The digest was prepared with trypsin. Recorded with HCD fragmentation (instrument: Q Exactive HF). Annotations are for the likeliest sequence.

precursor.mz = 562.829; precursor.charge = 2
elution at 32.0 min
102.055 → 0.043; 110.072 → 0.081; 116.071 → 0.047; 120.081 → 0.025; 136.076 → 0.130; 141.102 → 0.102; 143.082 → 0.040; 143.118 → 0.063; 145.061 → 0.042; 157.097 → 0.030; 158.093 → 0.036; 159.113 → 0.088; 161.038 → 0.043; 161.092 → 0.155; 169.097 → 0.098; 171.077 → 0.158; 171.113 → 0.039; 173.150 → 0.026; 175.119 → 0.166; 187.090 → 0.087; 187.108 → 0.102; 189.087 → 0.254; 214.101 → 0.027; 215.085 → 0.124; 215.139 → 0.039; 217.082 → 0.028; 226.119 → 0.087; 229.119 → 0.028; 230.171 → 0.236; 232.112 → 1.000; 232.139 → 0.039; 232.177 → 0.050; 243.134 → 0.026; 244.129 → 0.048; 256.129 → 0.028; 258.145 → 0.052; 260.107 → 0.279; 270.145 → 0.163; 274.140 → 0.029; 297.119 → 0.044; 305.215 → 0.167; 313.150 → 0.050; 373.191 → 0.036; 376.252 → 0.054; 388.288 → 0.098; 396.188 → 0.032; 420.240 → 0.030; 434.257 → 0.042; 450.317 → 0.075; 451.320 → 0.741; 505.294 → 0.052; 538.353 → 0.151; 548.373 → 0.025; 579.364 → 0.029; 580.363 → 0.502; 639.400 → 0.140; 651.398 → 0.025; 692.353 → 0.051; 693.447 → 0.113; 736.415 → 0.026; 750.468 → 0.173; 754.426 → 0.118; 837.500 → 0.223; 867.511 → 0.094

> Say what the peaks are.
451.320 y1 +K[+304.2071]
580.363 y2 +E
693.447 y3 +L
750.468 y4 +G
837.500 y5 +S
189.087 b2 +TS
171.077 b2-H2O
270.145 b3-H2O
161.092 a2
226.119 internal VSG-H2O
244.129 internal VSG
256.129 internal SVS-H2O
258.145 internal SGL
274.140 internal SVS
102.055 E immonium
305.215 tag ion

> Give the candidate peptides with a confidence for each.
TSVSGLEK[+304.2071] (confidence 0.99)

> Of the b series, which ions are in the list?
b2.

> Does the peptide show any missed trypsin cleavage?
Count: 0.

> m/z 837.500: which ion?
It is y5 at m/z 837.500: the last 5 residues (SGLEK), charge 1+.